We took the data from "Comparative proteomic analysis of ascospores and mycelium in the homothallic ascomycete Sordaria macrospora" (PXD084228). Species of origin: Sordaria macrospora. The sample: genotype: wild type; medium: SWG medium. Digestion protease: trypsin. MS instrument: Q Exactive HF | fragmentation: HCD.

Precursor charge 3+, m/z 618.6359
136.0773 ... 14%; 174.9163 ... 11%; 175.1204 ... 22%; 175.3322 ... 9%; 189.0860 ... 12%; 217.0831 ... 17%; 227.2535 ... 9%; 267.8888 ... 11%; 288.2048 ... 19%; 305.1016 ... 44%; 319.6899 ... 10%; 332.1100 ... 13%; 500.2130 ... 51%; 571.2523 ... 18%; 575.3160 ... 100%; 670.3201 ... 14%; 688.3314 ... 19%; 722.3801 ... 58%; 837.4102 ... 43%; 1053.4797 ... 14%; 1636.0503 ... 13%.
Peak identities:
  175.1204 y1
  288.2048 y2
  575.3160 y5
  722.3801 y6
  837.4102 y7
  1053.4797 y9
  688.3314 b7
  500.2130 b5-H2O
  571.2523 b6-H2O
  670.3201 b7-H2O
  189.0860 internal SE-CO
  217.0831 internal SE
  332.1100 internal SED
ID: EPSFGAVLSEDFGTEIR [fairly high, 90%]
Modified residues: none
Molecular formula: C82H124N20O29
Calculated mass: 1852.8843 Da
Mass error: +0.8 ppm
Matched intensity: 77%
Bond coverage: 7 of 16
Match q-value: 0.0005
Neutral mass: 1852.886 Da
Residues the ladder does not order: E1-V7, S9-E10, G13-E15